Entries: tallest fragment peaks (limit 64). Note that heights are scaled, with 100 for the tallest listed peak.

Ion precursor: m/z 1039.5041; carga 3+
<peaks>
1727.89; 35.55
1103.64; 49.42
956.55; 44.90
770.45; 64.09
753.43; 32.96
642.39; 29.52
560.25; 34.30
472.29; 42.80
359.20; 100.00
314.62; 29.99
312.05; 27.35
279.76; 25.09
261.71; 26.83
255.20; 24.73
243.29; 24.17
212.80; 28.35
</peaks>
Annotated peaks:
- y3, 359.20
- y4, 472.29
- y6, 642.39
- y7, 770.45
- y9, 956.55
What it could be:
* TNTNEFLIDVDKGENYC(+57.02)FSVQAVIPSR (60%)
* another sequence or form (40%)

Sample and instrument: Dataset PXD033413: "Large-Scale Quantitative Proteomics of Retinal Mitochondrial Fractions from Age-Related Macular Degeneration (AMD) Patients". The specimen is from Homo sapiens. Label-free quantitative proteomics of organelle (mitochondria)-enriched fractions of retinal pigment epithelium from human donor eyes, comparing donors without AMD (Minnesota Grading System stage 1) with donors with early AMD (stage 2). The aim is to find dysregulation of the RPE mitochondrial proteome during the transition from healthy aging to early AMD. Sample conditions: material: retinal pigment epithelium, organelle-enriched fraction; clinical group: no AMD (Minnesota Grading System stage 1). Digestion: trypsin. What were the spectra measured on? Orbitrap Fusion Lumos.